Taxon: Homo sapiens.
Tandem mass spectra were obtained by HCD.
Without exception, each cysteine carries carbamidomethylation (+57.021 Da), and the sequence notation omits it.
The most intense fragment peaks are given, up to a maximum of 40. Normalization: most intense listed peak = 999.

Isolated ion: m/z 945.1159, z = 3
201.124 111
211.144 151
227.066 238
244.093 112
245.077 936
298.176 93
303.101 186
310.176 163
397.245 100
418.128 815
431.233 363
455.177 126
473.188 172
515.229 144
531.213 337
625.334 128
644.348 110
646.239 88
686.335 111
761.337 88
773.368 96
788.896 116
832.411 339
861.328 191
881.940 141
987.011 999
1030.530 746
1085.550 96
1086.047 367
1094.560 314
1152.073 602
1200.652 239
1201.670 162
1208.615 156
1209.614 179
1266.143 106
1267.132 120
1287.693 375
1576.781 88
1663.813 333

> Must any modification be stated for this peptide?
Yes: acetylation on the N-terminus.

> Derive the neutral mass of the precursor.
It comes to 2832.326 Da, via (m/z − 1.00728) × 3.

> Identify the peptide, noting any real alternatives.
1. (ac)-MEDLDQSPLVSSSDSPPRPQPAFKY (99%)

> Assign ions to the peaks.
211.144: int. PL | 227.066: int. ED-H2O | 244.093: int. DQ | 245.077: int. ED | 298.176: int. SPL | 303.101: b2 | 310.176: y2 | 397.245: int. SPLV | 418.128: b3 | 473.188: int. EDLD | 531.213: b4 | 625.334: y5 | 644.348: y11++ | 646.239: b5 | 788.896: y14++ | 832.411: y15++ | 861.328: b7 | 881.940: y16++ | 987.011: y18++ | 1030.530: y19++ | 1085.550: y20-H2O++ | 1086.047: y20-NH3++ | 1094.560: y20++ | 1152.073: y21++ | 1200.652: y10 | 1208.615: y22++ | 1266.143: y23++ | 1287.693: y11 | 1576.781: y14 | 1663.813: y15

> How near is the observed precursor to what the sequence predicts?
The calculated value is m/z 945.1165, and the resulting error is -0.6 ppm.

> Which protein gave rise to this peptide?
Reticulon-4 (RTN4, Q9NQC3), residues 1 to 25.

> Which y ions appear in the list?
y2, y5, y10, y11, y14, y15, y16, y18, y19, y20, y21, y22 and y23.